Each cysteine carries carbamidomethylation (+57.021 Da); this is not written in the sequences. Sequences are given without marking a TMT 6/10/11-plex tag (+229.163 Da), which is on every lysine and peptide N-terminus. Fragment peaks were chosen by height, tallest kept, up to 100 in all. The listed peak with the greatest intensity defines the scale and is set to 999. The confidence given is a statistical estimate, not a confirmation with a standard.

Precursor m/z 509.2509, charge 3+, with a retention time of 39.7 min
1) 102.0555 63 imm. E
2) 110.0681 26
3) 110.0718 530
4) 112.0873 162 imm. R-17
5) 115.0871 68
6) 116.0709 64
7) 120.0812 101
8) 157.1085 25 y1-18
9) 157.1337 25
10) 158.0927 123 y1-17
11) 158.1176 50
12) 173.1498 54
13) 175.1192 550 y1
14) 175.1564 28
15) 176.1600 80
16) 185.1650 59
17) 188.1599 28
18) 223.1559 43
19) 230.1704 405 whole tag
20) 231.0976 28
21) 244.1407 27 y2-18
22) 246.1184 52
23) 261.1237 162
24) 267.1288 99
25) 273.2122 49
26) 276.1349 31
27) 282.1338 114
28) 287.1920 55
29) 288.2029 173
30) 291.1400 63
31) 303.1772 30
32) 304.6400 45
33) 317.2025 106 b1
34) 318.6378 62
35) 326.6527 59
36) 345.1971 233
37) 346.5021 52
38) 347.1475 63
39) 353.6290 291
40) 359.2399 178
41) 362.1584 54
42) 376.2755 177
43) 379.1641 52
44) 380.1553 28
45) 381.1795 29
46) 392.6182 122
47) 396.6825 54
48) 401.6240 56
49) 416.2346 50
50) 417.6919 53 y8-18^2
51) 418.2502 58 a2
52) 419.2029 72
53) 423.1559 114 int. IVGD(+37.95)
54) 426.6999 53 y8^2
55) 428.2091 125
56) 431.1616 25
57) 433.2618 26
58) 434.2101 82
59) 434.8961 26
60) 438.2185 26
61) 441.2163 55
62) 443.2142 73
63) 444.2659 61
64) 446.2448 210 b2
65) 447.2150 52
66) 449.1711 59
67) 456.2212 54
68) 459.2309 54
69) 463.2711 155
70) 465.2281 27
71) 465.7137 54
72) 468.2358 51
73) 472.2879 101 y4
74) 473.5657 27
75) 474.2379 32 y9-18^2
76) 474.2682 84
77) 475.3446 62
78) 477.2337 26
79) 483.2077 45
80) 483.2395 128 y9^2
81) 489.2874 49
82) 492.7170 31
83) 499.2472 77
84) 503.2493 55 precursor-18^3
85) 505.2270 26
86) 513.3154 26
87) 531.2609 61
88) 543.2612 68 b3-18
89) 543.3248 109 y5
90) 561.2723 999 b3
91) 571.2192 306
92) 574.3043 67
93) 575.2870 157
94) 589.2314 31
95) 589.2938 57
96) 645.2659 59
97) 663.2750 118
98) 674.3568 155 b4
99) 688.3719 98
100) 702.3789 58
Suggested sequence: SEDIVGDAPLSR + a calcium ion in place of two protons (+37.947 Da) (site open) [90%]
Organism: Mus musculus
Neutral mass: 1524.731 Da

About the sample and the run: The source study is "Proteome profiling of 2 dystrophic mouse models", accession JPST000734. Material from Mus musculus was analysed. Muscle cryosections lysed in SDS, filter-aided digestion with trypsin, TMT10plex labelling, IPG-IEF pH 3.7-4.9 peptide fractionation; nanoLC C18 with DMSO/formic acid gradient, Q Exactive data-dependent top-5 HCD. Sample details: strain: C57BL/6 background; material: tibialis anterior muscle; health: mixed: healthy and Duchenne muscular dystrophy models; multiplexed genotypes: wild type, mdx, mdx52 (3 mice each); fraction: IEF fraction 13. Proteolysis: trypsin. Fragmentation: HCD; instrument: Q Exactive.